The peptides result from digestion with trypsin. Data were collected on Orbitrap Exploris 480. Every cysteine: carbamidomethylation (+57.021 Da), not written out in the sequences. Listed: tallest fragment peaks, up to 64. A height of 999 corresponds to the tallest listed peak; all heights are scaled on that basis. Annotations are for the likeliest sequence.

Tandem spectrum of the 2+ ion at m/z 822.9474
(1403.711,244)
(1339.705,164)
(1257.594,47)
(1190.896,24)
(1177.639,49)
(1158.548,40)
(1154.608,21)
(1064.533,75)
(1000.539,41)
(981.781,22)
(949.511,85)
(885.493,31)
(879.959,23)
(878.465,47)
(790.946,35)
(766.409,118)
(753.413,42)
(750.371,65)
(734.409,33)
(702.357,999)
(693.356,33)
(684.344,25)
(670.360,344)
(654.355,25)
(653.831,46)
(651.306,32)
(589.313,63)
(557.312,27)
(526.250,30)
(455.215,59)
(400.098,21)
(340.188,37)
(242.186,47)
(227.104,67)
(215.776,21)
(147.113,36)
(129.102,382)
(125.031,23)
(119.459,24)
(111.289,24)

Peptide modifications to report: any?
Yes, the peptide carries oxidation on M12.

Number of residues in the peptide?
14 residues long.

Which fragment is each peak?
y1 +K = 147.11, y5 = 651.31, y6 +V = 750.37, y7 +K = 878.47, y8 +A = 949.51, y9 +D = 1064.53, y10++ +I = 589.31, y11++ +E = 653.83, y12 +P = 1403.71, y12++ = 702.36, y13++ +K = 766.41, b2 +IK = 242.19, y1-H2O = 129.10, y9-CH4SO = 1000.54, y10-CH4SO++ = 557.31, y12-CH4SO = 1339.71, y12-CH4SO++ = 670.36, y12-H2O++ = 693.36, y13-CH4SO++ = 734.41, precursor-CH4SO++ = 790.95, int PE = 227.10, int PEI = 340.19, int PEID = 455.22, int PEIDA = 526.25

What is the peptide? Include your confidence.
IKPEIDAKVEEM(+15.99)VK
Probability correct: 0.99

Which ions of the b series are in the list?
b2.

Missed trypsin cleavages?
The enzyme failed to cut after K8, giving a count of 1.

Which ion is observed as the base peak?
m/z 702.357 is due to y12++, that is, the last 12 residues (PEIDAKVEEMVK), charge 2+.